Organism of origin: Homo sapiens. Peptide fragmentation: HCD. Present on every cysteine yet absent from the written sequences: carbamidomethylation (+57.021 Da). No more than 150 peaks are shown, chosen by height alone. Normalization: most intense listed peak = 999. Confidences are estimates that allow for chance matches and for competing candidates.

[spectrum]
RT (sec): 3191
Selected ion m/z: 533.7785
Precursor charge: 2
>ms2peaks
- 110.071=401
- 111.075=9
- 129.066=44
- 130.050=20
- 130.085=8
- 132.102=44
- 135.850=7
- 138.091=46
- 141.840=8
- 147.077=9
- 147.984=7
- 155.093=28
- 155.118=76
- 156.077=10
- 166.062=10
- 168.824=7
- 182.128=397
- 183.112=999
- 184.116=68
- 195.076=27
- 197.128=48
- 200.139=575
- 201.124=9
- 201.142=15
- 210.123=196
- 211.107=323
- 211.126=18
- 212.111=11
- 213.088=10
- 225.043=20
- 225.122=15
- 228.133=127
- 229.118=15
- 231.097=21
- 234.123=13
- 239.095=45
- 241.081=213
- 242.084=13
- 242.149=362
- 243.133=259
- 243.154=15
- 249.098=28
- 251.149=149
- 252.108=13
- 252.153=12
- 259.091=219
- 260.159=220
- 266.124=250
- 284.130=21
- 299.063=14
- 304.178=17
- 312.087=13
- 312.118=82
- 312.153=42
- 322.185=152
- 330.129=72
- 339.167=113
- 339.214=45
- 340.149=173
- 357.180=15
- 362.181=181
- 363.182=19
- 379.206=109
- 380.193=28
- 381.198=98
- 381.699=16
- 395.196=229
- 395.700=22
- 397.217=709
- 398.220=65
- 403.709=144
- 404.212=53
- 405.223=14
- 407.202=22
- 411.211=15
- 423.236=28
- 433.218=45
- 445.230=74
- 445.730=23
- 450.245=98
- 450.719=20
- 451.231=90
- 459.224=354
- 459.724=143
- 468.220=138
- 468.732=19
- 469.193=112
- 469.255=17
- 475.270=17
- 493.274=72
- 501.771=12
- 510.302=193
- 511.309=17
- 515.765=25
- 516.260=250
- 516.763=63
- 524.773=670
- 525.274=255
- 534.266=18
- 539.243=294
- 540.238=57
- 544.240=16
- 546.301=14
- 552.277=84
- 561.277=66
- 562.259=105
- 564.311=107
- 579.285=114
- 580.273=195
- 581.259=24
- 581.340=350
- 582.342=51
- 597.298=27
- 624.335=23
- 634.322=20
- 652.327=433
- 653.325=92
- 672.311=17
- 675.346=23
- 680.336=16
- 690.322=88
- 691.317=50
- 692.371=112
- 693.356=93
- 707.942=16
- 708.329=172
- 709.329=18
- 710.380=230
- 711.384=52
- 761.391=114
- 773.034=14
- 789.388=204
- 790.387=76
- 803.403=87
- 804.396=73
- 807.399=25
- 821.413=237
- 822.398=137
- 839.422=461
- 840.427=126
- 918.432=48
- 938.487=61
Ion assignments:
110.071: H immonium
111.075: H immonium 13C
132.102: y1
200.139: a2
201.124: internal-VE-CO
201.142: a2 13C
210.123: b2-H2O
211.107: b2-NH3
211.126: b2-H2O 13C
212.111: b2-NH3 13C
228.133: b2
229.118: internal-VE
231.097: internal-EE-CO
241.081: internal-EE-H2O
242.084: internal-EE-H2O 13C
242.149: y2-H2O
243.133: y2-NH3
243.154: y2-H2O 13C
251.149: internal-LH
252.153: internal-LH 13C
259.091: internal-EE
260.159: y2
266.124: internal-HQ
312.118: internal-EEA-H2O
322.185: internal-ALH
330.129: internal-EEA
339.167: b3-H2O
340.149: b3-NH3
357.180: b3
379.206: y3-H2O
380.193: y3-NH3
395.196: b7-H2O 2+
395.700: b7-H2O 2+ 13C
397.217: y3
398.220: y3 13C
411.211: y7-H2O 2+
450.245: internal-ALHQ
451.231: internal-EALH
459.224: b8-H2O 2+
459.724: b8-H2O 2+ 13C
469.193: b4-NH3
493.274: y4-NH3
510.302: y4
511.309: y4 13C
524.773: precursor-H2O 2+
525.274: precursor-H2O 2+ 13C
539.243: b5-H2O
564.311: y5-NH3
581.340: y5
582.342: y5 13C
652.327: b6-H2O
653.325: b6-H2O 13C
692.371: y6-H2O
693.356: y6-NH3
710.380: y6
711.384: y6 13C
789.388: b7-H2O
790.387: b7-H2O 13C
807.399: b7
821.413: y7-H2O
822.398: y7-NH3
839.422: y7
840.427: y7 13C
918.432: b8-NH3
938.487: y8
Suggested sequence: QVEEALHQL
Certainty: confident, 99%
Elemental formula: C46H75N13O16
Calculated monoisotopic mass: 1065.5455 Da
Taxon: Homo sapiens
Neutral mass: 1065.542 Da
Order taken from the database: none